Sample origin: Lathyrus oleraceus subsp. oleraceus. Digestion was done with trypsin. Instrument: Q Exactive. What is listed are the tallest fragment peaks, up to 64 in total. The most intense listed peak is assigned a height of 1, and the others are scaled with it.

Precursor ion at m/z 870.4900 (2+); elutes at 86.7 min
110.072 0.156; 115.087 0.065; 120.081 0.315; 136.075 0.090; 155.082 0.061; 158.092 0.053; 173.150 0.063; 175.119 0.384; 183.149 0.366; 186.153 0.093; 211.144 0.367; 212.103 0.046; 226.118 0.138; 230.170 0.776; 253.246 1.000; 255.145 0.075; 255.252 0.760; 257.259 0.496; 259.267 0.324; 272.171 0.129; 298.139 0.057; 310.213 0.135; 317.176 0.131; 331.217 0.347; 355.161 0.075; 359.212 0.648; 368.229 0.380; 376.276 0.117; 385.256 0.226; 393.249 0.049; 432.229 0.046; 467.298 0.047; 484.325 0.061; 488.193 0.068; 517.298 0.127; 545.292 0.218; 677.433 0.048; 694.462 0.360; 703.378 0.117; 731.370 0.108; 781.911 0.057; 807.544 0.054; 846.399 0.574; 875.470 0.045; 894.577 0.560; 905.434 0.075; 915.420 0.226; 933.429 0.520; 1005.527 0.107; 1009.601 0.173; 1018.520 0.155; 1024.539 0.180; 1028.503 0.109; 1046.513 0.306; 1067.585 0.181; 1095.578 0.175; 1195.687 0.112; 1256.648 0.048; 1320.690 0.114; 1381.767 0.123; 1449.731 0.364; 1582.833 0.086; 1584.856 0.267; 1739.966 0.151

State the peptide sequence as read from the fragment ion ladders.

Precursor: m/z 870.4900; charge: 2+; neutral mass: 1738.965 Da.

y ladder as read from the C-terminus, with water plus a proton (19.018) as the base:
y1 175.119: +156.101 = R
y3 385.256: +210.137 = possibly L/I + P
y4 484.325: +99.069 = V
y6 694.462: +210.137 = possibly L/I + P
y7 807.544: +113.082 = L/I
y8 894.577: +87.033 = S
y9 1009.601: +115.024 = D
y10 1195.687: +186.086 = W
y11 1381.767: +186.080 = W
Last y ion to MH+: 358.21 = E with the terminal +229.16

b-ion ladder, read starting at the N-terminus, from a single proton (1.007):
b1 359.212: +358.205 = E with the terminal +229.16
b2 545.292: +186.080 = W
b3 731.370: +186.078 = W
b4 846.399: +115.029 = D
b5 933.429: +87.030 = S
b6 1046.513: +113.084 = L/I
b8 1256.648: +210.135 = possibly L/I + P

That gives [TMT6plex]-EWWDSL{210.135}V{210.137}R; these steps do not settle the rest. Leu and Ile weigh the same, so both are written L.

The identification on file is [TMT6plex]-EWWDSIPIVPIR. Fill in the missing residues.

- PI: calculated 210.137, observed 210.135
- PI: calculated 210.137, observed 210.137
Whole peptide: calculated 1738.961 Da, measured 1738.965.

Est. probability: 0.98
Peak identities: whole tag = 230.170; b1 = 359.212; b4 = 846.399; y8 = 894.577; b5 = 933.429; y1 = 175.119; y3-17 = 368.229; IP internal = 211.144; IP-28 internal = 183.149; y6 = 694.462; a1 = 331.217; b6 = 1046.513; b5-18 = 915.420; y3 = 385.256; b2 = 545.292; y9 = 1009.601; a6 = 1018.520; precursor = 1739.966; PIV internal = 310.213; a2 = 517.298; y11 = 1381.767; a3 = 703.378; y10 = 1195.687; b6-18 = 1028.503; b3 = 731.370; a5 = 905.434; WWD internal = 488.193; y4 = 484.325; y7 = 807.544; y1-17 = 158.092; y6-17 = 677.433; b8 = 1256.648; y4-17 = 467.298